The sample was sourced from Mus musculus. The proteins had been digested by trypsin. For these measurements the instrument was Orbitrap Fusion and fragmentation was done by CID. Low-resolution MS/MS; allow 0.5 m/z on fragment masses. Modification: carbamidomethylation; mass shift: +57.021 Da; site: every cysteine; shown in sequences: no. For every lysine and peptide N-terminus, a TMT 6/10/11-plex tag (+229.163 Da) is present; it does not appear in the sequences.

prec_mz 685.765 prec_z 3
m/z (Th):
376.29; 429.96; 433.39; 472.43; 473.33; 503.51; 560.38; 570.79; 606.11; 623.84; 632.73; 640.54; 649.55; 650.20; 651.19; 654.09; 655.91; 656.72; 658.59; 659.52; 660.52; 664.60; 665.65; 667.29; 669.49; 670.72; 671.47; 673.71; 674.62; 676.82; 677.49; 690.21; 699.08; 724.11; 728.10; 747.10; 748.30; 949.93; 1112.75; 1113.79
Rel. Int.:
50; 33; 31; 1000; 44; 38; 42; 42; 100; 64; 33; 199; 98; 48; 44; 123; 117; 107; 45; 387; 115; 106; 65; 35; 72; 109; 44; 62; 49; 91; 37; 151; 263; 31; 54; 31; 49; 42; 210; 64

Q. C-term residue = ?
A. Lysine, symbol K.

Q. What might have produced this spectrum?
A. QKIDPVASVPVSK, 0.99

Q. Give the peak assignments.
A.
mz,ion
376.29,y1 +K
659.52,y4 +PVS
1112.75,y9
670.72,y11^2 +ID
472.43,b4^2
606.11,b7^2 +PVA
649.55,b8^2 +S
699.08,b9^2 +V
640.54,b8-18^2
690.21,b9-18^2
660.52,y4+i
1113.79,y9+i

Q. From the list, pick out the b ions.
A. b4, b7, b8 and b9.

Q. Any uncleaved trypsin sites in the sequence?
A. 1 altogether: after K2.

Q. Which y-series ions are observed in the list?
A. y1, y4, y9 and y11.

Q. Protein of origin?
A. Proliferation marker protein Ki-67 (Mki67, E9PVX6), residues 2712 to 2724.